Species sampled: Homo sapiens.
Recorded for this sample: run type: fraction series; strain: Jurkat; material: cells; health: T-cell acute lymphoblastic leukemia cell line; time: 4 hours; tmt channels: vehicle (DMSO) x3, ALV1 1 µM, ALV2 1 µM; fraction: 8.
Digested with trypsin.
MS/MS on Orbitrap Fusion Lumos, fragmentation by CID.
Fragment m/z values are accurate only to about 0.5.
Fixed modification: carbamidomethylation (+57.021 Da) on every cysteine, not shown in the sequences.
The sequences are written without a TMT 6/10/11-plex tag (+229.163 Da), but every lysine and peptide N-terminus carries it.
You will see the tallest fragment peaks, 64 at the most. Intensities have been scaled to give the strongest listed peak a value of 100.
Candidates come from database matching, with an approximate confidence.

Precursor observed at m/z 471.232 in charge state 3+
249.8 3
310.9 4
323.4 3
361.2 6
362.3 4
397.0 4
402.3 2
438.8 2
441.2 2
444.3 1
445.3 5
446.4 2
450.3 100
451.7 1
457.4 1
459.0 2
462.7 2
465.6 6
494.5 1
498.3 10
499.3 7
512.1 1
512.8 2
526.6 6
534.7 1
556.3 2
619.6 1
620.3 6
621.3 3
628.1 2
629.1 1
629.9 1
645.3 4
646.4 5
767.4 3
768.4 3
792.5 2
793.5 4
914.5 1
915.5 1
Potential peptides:
* DGAM(+15.99)FFHWR (prob. 99%)
Modifications: oxidation on M4 | Chemical formula: C63[13C]4H91N16[15N]O15S | Calculated mass: 1410.6706 Da | Matched intensity: 26% | Bond coverage: 5 of 8 | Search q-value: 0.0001 | From protein: DNA methyltransferase 1-associated protein 1 (DMAP1, Q9NPF5) | Residues: 107-115 | Precursor neutral mass: 1410.674 Da
Marked peaks: [(498.3, "y3"), (620.3, "b4"), (361.2, "y2"), (445.3, "a3"), (645.3, "y4"), (397.0, "y5++"), (310.9, "b4++"), (767.4, "b5"), (323.4, "y4++"), (249.8, "y3++"), (621.3, "b4 M+1"), (402.3, "b2"), (792.5, "y5"), (914.5, "b6")]